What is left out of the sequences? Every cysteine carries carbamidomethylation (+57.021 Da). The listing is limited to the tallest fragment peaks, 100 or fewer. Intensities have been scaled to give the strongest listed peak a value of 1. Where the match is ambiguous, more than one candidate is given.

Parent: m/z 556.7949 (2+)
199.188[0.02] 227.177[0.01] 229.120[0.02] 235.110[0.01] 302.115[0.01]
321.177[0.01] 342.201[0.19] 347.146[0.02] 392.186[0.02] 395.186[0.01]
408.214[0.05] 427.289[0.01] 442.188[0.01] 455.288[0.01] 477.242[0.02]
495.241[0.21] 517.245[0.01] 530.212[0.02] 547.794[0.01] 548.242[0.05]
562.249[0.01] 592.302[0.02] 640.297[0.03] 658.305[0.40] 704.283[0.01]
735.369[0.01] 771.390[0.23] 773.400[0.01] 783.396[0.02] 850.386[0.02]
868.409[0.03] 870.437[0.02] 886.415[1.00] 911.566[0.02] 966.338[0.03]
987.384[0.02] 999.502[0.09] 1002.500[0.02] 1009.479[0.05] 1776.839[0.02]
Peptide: LIDIYSSSSK, 99%
Mods: none | Chemical formula: C49H81N11O18 | Calculated monoisotopic mass: 1111.5761 Da | Precursor mass error: -0.8 ppm | Intensity explained: 83% | Backbone bonds with an ion: 7 of 9 | Observed mass: 1111.575 Da | Residues whose order the peaks leave open: S8-K10
Fragment ions: 886.415 is y8, 658.305 is y6, 771.390 is y7, 495.241 is y5, 342.201 is b3, 999.502 is y9, 408.214 is y4, 640.297 is y6-H2O, 868.409 is y8-H2O, 229.120 is internal ID, 427.289 is a4, 227.177 is b2, 321.177 is y3, 547.794 is precursor-H2O++, 455.288 is b4

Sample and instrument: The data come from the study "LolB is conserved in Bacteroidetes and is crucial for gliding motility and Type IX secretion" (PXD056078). Sampled organism(s): Flavobacterium johnsoniae. Proteolysis was carried out with trypsin. The data come from timsTOF Pro.